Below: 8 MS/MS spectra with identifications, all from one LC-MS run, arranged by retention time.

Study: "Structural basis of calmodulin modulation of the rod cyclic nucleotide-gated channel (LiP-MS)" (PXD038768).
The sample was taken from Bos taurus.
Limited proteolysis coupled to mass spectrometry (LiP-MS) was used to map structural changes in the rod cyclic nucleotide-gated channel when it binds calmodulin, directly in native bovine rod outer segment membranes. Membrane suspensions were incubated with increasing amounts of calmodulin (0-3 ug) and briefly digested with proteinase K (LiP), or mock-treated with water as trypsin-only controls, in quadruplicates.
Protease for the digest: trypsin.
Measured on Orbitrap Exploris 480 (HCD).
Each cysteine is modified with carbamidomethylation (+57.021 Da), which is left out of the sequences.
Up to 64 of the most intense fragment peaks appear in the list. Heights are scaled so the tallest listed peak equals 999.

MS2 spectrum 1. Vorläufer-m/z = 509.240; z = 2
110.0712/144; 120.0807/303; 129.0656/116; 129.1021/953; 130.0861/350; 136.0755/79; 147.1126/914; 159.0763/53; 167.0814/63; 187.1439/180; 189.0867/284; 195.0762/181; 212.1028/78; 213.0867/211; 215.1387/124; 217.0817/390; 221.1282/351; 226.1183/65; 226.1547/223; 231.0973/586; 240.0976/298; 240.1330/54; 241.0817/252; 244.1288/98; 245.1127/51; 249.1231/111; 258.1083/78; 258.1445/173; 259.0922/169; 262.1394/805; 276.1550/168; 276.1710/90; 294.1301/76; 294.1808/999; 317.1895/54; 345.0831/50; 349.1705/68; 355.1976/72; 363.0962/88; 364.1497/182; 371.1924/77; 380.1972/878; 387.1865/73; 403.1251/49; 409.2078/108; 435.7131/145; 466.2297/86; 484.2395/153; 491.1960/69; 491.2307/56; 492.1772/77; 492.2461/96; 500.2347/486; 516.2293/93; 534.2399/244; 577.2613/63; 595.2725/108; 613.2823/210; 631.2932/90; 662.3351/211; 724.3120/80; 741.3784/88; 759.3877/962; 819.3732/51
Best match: EEPKEEEK, 0.98
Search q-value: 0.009
Ion assignments:
129.1021: y1-H2O
130.0861: y1-NH3
147.1126: y1
226.1547: int(PK)
231.0973: a2
241.0817: b2-H2O
258.1445: y2-H2O
259.0922: b2
276.1550: y2
355.1976: int(EPK)
371.1924: y6-H2O^2
380.1972: y6^2
387.1865: y3-H2O
435.7131: y7-H2O^2
466.2297: b4-H2O
484.2395: b4
500.2347: precursor-H2O^2
516.2293: y4-H2O
534.2399: y4
595.2725: b5-H2O
613.2823: b5
662.3351: y5
724.3120: b6-H2O
741.3784: y6-H2O
759.3877: y6

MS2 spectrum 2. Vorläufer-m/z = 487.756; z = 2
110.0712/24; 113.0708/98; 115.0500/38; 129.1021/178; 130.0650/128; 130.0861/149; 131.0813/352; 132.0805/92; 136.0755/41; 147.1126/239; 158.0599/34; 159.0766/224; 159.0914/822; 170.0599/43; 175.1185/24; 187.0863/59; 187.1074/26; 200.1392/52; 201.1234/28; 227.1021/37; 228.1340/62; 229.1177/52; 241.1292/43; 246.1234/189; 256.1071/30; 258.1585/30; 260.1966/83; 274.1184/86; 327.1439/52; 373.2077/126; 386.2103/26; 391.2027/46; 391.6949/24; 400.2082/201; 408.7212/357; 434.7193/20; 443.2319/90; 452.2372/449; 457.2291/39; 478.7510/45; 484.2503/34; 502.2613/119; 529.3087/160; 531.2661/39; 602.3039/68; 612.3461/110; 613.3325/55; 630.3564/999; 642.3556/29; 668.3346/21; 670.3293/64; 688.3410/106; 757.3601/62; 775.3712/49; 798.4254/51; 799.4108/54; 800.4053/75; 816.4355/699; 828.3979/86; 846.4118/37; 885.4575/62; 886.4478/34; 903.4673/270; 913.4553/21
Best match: ASWTRPEK, 0.99
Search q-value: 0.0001 | Species: Bos taurus
Ion assignments:
129.1021: y1-H2O
130.0861: y1-NH3
131.0813: a2
147.1126: y1
159.0766: b2
159.0914: imm(W)
227.1021: int(PE)
246.1234: int(SW-CO)
256.1071: int(SW-H2O)
274.1184: int(SW)
327.1439: b3-H2O
373.2077: y3
400.2082: y6-NH3^2
408.7212: y6^2
443.2319: y7-H2O^2
452.2372: y7^2
478.7510: precursor-H2O^2
484.2503: int(TRPE)
529.3087: y4
531.2661: int(SWTR)
602.3039: b5
612.3461: y5-H2O
613.3325: y5-NH3
630.3564: y5
798.4254: y6-H2O
799.4108: y6-NH3
800.4053: a7
816.4355: y6
828.3979: b7
885.4575: y7-H2O
886.4478: y7-NH3
903.4673: y7

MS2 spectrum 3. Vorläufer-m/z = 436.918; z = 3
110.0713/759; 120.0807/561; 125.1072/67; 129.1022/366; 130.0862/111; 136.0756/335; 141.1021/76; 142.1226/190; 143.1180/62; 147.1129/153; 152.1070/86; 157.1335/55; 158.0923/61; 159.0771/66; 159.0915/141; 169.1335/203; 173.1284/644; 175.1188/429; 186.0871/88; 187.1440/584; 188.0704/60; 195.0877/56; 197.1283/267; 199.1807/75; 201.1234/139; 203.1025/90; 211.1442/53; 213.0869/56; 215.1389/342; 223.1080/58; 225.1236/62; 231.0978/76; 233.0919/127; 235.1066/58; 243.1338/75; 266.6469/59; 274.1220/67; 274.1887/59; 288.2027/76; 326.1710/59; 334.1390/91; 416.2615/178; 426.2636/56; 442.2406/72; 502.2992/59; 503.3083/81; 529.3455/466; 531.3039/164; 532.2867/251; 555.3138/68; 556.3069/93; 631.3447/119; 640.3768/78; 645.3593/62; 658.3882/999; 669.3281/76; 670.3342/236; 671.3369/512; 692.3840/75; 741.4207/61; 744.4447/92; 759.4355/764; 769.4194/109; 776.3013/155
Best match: KLDFIHLHGTK, 0.90
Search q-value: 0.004 | Species: Bos taurus
Ion assignments:
110.0713: imm(H)
120.0807: imm(F)
129.1022: y1-H2O
130.0862: y1-NH3
147.1129: y1
442.2406: y4
531.3039: b9^2
692.3840: y6

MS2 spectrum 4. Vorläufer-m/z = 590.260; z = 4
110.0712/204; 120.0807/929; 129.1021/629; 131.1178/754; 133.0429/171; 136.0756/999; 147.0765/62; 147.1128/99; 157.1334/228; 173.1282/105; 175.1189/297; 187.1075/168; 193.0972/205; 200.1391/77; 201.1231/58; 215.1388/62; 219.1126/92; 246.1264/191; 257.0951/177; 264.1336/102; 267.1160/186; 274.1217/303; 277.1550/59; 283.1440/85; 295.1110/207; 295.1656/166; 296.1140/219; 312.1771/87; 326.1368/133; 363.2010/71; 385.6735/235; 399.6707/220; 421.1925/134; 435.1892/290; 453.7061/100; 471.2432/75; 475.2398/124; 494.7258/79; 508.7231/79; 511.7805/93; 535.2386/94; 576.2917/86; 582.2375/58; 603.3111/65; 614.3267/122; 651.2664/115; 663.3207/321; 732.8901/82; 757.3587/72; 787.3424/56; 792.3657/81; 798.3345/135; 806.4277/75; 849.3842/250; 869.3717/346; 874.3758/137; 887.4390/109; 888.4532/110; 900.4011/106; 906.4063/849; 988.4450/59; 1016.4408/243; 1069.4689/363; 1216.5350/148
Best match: LCPGAHCQFAFYGGESTYHR, 0.99
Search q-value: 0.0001 | Species: Bos taurus
Ion assignments:
110.0712: imm(H)
120.0807: imm(F)
133.0429: imm(C(cam))
136.0756: imm(Y)
175.1189: y1
219.1126: int(FA)
246.1264: a2
274.1217: b2
312.1771: y2
453.7061: y8^2
475.2398: y3
535.2386: y9^2
576.2917: y4
651.2664: int(PGAHCQ)
663.3207: y5
792.3657: y6
849.3842: y7
906.4063: y8
1069.4689: y9
1216.5350: y10

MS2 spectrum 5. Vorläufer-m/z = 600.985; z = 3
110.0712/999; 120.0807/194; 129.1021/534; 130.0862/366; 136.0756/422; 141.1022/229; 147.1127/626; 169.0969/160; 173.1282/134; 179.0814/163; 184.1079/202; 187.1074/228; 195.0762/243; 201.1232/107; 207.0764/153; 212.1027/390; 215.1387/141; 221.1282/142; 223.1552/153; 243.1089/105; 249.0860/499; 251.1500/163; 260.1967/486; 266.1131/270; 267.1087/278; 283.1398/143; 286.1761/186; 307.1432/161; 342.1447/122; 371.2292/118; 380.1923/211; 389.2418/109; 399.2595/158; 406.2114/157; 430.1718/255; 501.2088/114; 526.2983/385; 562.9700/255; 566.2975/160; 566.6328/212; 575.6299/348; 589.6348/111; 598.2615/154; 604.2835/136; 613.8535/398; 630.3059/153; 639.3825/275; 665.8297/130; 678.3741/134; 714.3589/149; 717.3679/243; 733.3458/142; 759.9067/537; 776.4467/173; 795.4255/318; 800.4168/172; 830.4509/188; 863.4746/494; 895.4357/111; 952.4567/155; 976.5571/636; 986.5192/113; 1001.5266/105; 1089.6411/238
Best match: NPAYEHILSHLHEIK, 0.99
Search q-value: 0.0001 | Species: Bos taurus
Ion assignments:
110.0712: imm(H)
129.1021: y1-H2O
130.0862: y1-NH3
136.0756: imm(Y)
141.1022: int(PA-CO)
147.1127: y1
169.0969: int(PA)
173.1282: int(LS-CO)
184.1079: a2
195.0762: b2-NH3
201.1232: int(LS)
212.1027: b2
223.1552: int(HI-CO)
251.1500: int(HI)
260.1967: y2
266.1131: b3-NH3
267.1087: int(EH)
283.1398: b3
371.2292: y3-H2O
380.1923: int(EHI)
389.2418: y3
430.1718: int(YEH)
501.2088: int(AYEH)
526.2983: y4
562.9700: y14^3
598.2615: int(PAYEH)
613.8535: y10^2
639.3825: y5
678.3741: y11^2
759.9067: y12^2
776.4467: y6
795.4255: y13^2
863.4746: y7
976.5571: y8
1089.6411: y9

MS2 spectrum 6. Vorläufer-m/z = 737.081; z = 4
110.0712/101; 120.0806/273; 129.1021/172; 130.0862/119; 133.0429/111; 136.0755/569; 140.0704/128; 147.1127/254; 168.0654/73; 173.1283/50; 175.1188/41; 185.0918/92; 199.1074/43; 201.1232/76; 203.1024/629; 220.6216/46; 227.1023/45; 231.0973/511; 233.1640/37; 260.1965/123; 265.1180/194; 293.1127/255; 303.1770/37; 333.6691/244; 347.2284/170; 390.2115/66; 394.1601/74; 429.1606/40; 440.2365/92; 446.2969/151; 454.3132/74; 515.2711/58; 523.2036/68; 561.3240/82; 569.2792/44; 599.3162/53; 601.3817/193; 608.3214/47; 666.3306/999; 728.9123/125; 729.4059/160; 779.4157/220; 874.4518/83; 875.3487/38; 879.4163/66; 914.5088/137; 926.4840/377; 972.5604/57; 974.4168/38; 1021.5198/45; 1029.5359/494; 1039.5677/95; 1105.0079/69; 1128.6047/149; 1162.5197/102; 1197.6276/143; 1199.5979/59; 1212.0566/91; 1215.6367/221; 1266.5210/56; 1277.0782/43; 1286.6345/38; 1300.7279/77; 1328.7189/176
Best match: TEYEVDSEDRSGQYSCIFLPEHAGR, 0.99
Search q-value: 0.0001 | Species: Bos taurus
Ion assignments:
110.0712: imm(H)
120.0806: imm(F)
133.0429: imm(C(cam))
136.0755: imm(Y)
175.1188: y1
199.1074: int(PE-CO)
203.1024: a2
220.6216: y4^2
227.1023: int(PE)
231.0973: b2
265.1180: int(EY-CO)
293.1127: int(EY)
303.1770: y3
333.6691: y6^2
390.2115: y7^2
394.1601: b3
440.2365: y4
523.2036: b4
569.2792: y5
666.3306: y6
779.4157: y7
926.4840: y8
1039.5677: y9
1105.0079: y19^2
1162.5197: y20^2
1199.5979: y10
1212.0566: y21^2
1286.6345: y11
Looks chimeric with: RVVVFPTDDVSLK, 2+, precursor 737.92. Ions: y1 147.1127, y2 260.1965, y3 347.2284, y4 446.2969, b4 454.3132, y5 561.3240, b5 601.3817, y8 874.4518, b8 914.5088, y9 1021.5198, b9 1029.5359, b10 1128.6047, b11 1215.6367, b12 1328.7189

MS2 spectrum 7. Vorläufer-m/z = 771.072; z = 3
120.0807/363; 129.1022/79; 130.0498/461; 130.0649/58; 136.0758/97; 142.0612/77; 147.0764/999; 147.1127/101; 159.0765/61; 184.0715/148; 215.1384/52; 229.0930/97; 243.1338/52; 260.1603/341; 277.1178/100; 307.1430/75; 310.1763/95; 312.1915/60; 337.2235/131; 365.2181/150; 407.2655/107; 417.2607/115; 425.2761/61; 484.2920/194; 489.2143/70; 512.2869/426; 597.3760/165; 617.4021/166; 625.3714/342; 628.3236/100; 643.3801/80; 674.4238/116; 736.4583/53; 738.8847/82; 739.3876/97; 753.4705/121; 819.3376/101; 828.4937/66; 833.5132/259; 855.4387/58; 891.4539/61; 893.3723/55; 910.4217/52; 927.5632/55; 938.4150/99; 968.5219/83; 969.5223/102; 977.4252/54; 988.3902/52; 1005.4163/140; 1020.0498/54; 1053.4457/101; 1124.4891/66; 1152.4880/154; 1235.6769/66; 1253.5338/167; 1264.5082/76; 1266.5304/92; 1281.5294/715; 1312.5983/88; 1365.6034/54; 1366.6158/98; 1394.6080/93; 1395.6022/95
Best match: ASNTGAGDRFSSDVLPTLLVYK, 0.90
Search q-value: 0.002 | Species: Bos taurus
Ion assignments:
120.0807: imm(F)
129.1022: y1-H2O
136.0758: imm(Y)
147.0764: y2-NH3^2
147.1127: y1
159.0765: b2
310.1763: y2
312.1915: int(LPT)
417.2607: y7^2
425.2761: int(LPTL)
736.4583: y6
833.5132: y7
969.5223: y18^2
1020.0498: y19^2
1266.5304: b13
1365.6034: b14

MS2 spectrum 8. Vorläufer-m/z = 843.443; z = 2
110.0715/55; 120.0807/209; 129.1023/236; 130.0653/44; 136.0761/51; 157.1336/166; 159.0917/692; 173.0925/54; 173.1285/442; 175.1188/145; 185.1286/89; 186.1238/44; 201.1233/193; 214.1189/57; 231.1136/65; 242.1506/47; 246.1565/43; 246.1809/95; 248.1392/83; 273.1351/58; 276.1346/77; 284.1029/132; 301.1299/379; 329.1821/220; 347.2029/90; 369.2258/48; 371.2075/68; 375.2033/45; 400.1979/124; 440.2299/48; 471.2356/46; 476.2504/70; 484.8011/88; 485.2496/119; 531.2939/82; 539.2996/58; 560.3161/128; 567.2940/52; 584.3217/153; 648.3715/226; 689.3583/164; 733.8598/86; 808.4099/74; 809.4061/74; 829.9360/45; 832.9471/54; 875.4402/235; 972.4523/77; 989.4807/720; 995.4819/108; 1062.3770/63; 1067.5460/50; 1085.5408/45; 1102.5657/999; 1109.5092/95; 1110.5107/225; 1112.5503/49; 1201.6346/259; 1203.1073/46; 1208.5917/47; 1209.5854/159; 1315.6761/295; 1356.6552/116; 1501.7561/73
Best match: AIWNVINWENVTAR, 0.99
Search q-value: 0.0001 | Species: Bos taurus
Ion assignments:
157.1336: a2
159.0917: imm(W)
173.0925: int(TA)
173.1285: int(VT-CO)
175.1188: y1
185.1286: b2
186.1238: int(NV-CO)
201.1233: int(VT)
214.1189: int(NV)
246.1565: y2
273.1351: int(WN-CO)
301.1299: int(WN)
347.2029: y3
371.2075: b3
400.1979: int(WNV)
485.2496: b4
560.3161: y5
567.2940: b5-NH3
584.3217: b5
689.3583: y6
875.4402: y7
972.4523: y8-NH3
989.4807: y8
1085.5408: y9-NH3
1102.5657: y9
1201.6346: y10
1315.6761: y11
1501.7561: y12